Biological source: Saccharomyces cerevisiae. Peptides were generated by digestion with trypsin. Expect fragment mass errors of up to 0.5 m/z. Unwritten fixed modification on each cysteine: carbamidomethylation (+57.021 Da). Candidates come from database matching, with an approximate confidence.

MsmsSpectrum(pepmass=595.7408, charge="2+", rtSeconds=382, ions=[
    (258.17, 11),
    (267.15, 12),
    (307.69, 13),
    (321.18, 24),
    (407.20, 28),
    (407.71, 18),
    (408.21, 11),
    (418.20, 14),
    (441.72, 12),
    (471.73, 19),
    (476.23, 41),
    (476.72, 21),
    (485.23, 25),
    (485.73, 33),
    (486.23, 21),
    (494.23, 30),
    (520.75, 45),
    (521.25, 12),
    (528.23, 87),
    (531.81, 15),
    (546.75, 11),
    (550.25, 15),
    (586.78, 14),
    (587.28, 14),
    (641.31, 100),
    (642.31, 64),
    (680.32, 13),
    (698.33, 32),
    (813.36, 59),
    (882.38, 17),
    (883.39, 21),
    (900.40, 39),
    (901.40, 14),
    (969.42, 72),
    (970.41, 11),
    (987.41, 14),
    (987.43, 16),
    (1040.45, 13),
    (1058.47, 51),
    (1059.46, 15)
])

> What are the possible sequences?
1. HQM(+15.99)DLGDSSAN (near certain)

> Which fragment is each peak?
641.31 is b5 | 528.23 is b4 | 969.42 is b9-H2O | 813.36 is b7 | 1058.47 is b10 | 476.23 is y5-NH3 | 900.40 is b8 | 698.33 is b6 | 494.23 is b9^2 | 407.20 is b7^2 | 321.18 is b5^2 | 883.39 is b8-NH3 | 882.38 is b8-H2O | 987.43 is b9 | 550.25 is y6 | 1059.46 is b10+i | 586.78 is precursor-H2O^2 | 901.40 is b8+i | 680.32 is b6-H2O | 1040.45 is b10-H2O

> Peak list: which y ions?
y6.

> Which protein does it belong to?
GTP-binding protein YPT31/YPT8 (YPT31, P38555), residues 181 to 191.

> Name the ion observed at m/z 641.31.
mz=641.31; ion=b5; description=the first 5 residues (HQMDL), charge 1+